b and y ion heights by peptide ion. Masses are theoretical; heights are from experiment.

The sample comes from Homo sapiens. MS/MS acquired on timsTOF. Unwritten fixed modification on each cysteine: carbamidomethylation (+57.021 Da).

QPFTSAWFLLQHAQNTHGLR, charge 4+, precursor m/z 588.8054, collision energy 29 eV
```text
288.203 72.36 y_2
373.187 56.01 b_3
482.283 54.59 y_4
517.268 36.18 y_9 2+
581.297 88.67 y_10 2+
583.331 39.01 y_5
637.839 100.00 y_11 2+
694.381 66.65 y_12 2+
767.916 53.17 y_13 2+
818.383 51.76 b_7
825.433 40.43 y_7
896.470 44.68 y_8
1033.529 36.89 y_9
```

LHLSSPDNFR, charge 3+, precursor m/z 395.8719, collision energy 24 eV
```text
251.150 44.38 b_2
318.179 48.66 b_6 2+
322.187 55.62 y_2
364.234 58.30 b_3
436.230 67.38 y_3
451.266 39.04 b_4
538.298 28.34 b_5
551.257 100.00 y_4
648.310 31.01 y_5
750.378 40.11 b_7
822.374 32.62 y_7
864.421 39.58 b_8
```

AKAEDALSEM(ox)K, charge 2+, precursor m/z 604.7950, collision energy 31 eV
```text
294.148 74.02 y_2
510.223 40.38 y_4
515.246 86.52 b_5
623.307 61.52 y_5
694.344 88.48 y_6
699.367 46.14 b_7
809.371 75.00 y_7
915.442 38.45 b_9
938.414 45.19 y_8
1009.451 100.00 y_9
```

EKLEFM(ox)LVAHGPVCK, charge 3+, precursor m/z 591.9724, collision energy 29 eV
```text
258.145 16.99 b_2
307.143 39.87 y_2
349.176 31.59 y_6 2+
371.229 54.69 b_3
384.695 20.04 y_7 2+
397.691 19.60 b_6 2+
434.229 20.48 y_8 2+
454.233 16.99 b_7 2+
490.771 24.62 y_9 2+
500.271 28.10 b_4
503.265 32.25 y_4
560.286 33.11 y_5
564.289 23.54 y_10 2+
607.816 13.29 b_10 2+
636.326 21.57 b_11 2+
637.823 38.13 y_11 2+
647.340 22.22 b_5
684.853 16.13 b_12 2+
697.345 47.07 y_6
702.344 100.00 y_12 2+
734.387 15.03 b_13 2+
758.886 98.49 y_13 2+
768.382 63.18 y_7
794.375 46.85 b_6
814.402 24.18 b_14 2+
822.934 10.24 y_14 2+
867.451 14.82 y_8
907.459 27.66 b_7
980.535 38.35 y_9
1006.528 18.52 b_8
1077.565 16.13 b_9
1127.570 8.06 y_10
1271.645 5.23 b_11
1274.638 22.44 y_11
1403.681 5.88 y_12
```

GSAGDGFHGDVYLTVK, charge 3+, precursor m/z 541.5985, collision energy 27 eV
```text
216.098 42.04 b_3
589.814 100.00 y_10 2+
618.325 42.68 y_11 2+
623.376 56.69 y_5
704.349 61.13 y_13 2+
739.867 55.42 y_14 2+
894.493 31.84 y_8
1031.552 26.76 y_9
```

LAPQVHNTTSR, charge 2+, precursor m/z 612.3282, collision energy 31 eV
```text
464.246 63.82 y_4
578.289 87.26 y_5
646.367 59.57 b_6
715.348 100.00 y_6
942.475 54.25 y_8
1039.528 98.93 y_9
```

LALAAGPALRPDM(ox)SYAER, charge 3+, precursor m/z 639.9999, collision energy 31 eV
```text
298.213 78.81 b_3
440.287 50.00 b_5
497.308 77.29 b_6
711.346 67.43 y_12 2+
739.856 85.60 y_13 2+
772.329 48.49 y_6
775.375 76.51 y_14 2+
810.894 100.00 y_15 2+
867.436 52.29 y_16 2+
902.954 41.67 y_17 2+
```

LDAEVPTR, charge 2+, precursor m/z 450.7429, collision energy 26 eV
```text
229.118 2.08 b_2
276.167 5.44 y_2
300.155 18.88 b_3
373.219 26.56 y_3
429.198 18.40 b_4
472.288 56.79 y_4
528.266 10.88 b_5
601.330 20.17 y_5
672.367 100.00 y_6
787.394 42.41 y_7
```

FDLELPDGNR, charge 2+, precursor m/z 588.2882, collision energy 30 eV
```text
263.103 31.10 b_2
346.183 27.12 y_3
376.187 24.08 b_3
461.210 15.55 y_4
505.229 54.88 b_4
558.263 100.00 y_5
618.313 19.20 b_5
671.347 50.93 y_6
800.390 39.01 y_7
913.474 22.25 y_8
1028.501 18.30 y_9
```

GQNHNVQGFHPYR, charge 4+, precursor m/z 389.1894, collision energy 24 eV
```text
388.696 43.31 y_6 2+
418.194 17.15 b_8 2+
435.235 100.00 y_3
502.259 22.96 y_8 2+
551.232 18.02 b_5
572.294 13.37 y_4
650.300 20.35 b_6
719.362 19.19 y_5
776.384 24.13 y_6
904.442 31.10 y_7
```

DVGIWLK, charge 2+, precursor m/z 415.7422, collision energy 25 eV
```text
260.197 41.38 y_2
446.276 55.18 y_3
559.360 46.90 y_4
616.382 100.00 y_5
715.450 62.06 y_6
```

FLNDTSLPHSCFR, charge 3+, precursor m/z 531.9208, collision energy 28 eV
```text
261.160 89.45 b_2
322.187 64.01 y_2
402.185 100.00 y_6 2+
490.230 55.27 b_4
502.243 64.89 y_8 2+
552.766 67.53 y_9 2+
610.280 46.48 y_10 2+
667.301 71.04 y_11 2+
678.309 92.97 b_6
706.309 71.04 y_5
723.843 85.99 y_12 2+
803.362 66.65 y_6
916.446 64.01 y_7
1003.478 45.61 y_8
1104.526 37.72 y_9
```

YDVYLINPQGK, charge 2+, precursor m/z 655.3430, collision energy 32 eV
```text
378.166 60.89 b_3
429.246 50.44 y_4
543.289 78.27 y_5
654.313 49.56 b_5
656.373 62.60 y_6
767.397 53.03 b_6
769.457 69.58 y_7
932.520 55.66 y_8
978.493 100.00 b_8
1031.588 64.36 y_9
1146.615 75.63 y_10
```

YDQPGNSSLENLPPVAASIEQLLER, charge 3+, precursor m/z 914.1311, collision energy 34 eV
```text
279.098 64.73 b_2
407.156 80.16 b_3
504.209 74.28 b_4
565.314 79.43 y_10 2+
658.388 51.50 y_5
675.273 63.99 b_6
711.901 86.77 y_13 2+
768.443 65.46 y_14 2+
787.431 88.24 y_6
825.465 62.53 y_15 2+
900.515 41.18 y_7
962.421 62.53 b_9
987.547 44.12 y_8
1058.584 46.33 y_9
1091.464 16.92 b_10
1129.621 51.50 y_10
1205.507 32.36 b_11
1318.591 100.00 b_12
1325.742 21.33 y_12
1422.795 41.18 y_13
1682.802 43.39 b_16
```